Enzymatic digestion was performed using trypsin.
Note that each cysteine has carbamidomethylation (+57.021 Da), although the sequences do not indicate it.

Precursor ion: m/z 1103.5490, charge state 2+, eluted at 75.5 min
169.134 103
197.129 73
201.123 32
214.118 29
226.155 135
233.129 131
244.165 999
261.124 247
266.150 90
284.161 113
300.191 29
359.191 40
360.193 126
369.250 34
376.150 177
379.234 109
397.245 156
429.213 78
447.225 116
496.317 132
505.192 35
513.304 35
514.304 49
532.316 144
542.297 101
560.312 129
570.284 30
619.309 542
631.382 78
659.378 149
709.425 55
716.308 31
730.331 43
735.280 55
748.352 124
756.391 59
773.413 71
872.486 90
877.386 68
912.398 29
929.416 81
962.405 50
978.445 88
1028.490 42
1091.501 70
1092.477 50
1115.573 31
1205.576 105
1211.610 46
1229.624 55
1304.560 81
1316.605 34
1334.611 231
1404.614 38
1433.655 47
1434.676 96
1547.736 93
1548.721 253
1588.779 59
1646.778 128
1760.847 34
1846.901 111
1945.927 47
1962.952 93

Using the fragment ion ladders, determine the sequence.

At charge 2+, a precursor m/z of 1103.5490 gives a neutral mass of 2205.083 Da.

y ions: C-terminus first, starting mass water plus a proton (19.018):
y2 244.165: +225.147 = a gap that could be K + P
y3 359.191: +115.026 = D
y5 619.309: +260.118 = a gap that could be L/I + M(+15.99), or P + Y
y6 748.352: +129.043 = E
y7 877.386: +129.034 = E
y8 978.445: +101.059 = T
y10 1205.576: +227.131 = a gap that could be A + R, or L/I + N, or Q + V
y11 1334.611: +129.035 = E
y13 1547.736: +213.125 = a gap that could be G + R, or N + V
y(n) 1846.901: +299.165 = a gap that could be L/I + W
From the last y ion to the intact peptide (MH+): 359.19 = a gap (residues unknown)

Starting from a proton (1.007), the b series reads from the N-terminus:
b2 261.124: +260.117 = a gap that could be L/I + M(+15.99), or P + Y
b3 360.193: +99.069 = V
b4 447.225: +87.032 = S
b5 560.312: +113.087 = L/I
b6 659.378: +99.066 = V
b7 773.413: +114.035 = N
b8 872.486: +99.073 = V
b10 1115.573: +243.087 = a gap that could be D + Q, or E + N, or G + W
b(n) 1962.952: +847.379 = a gap (residues unknown)
Remainder from the last b ion to MH+ minus water: 225.13 = a gap that could be K + P, or P + Q

Across the two ladders, b 1115.573 to the complement of y 1205.576: 114.05 = N
Across the two ladders, b 1115.573 to the complement of y 978.445: 113.08 = L/I

The steps fix <260.117>VSLVNVENLTEE<260.118>D<225.147>, where a mass stands for residues that they leave open. Leu and Ile weigh the same, so both are written L.

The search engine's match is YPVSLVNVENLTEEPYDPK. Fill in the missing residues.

260.117 Da is YP, whose residues add up to 260.116.
260.118 Da is PY, whose residues add up to 260.116.
225.147 Da is PK, whose residues add up to 225.148.
Total: 2205.084 Da calculated, 2205.083 Da from the precursor.

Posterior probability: 99%
Peak assignments:
169.134,internal PV-CO
197.129,internal PV
201.123,internal SL
214.118,internal VN
226.155,y(2)-H2O
233.129,a(2)
244.165,y(2)
261.124,b(2)
266.150,internal PVS-H2O
284.161,internal PVS
300.191,internal VSL
359.191,y(3)
360.193,b(3)
376.150,internal PYD
397.245,internal PVSL
429.213,b(4)-H2O
447.225,b(4)
505.192,internal EPYD
532.316,a(5)
542.297,b(5)-H2O
560.312,b(5)
619.309,y(5)
631.382,a(6)
659.378,b(6)
730.331,y(6)-H2O
748.352,y(6)
756.391,b(7)-NH3
773.413,b(7)
872.486,b(8)
877.386,y(7)
978.445,y(8)
1115.573,b(10)
1205.576,y(10)
1211.610,b(11)-NH3
1316.605,y(11)-H2O
1334.611,y(11)
1433.655,y(12)
1547.736,y(13)
1646.778,y(14)
1846.901,y(16)
1945.927,b(17)-NH3
1962.952,b(17)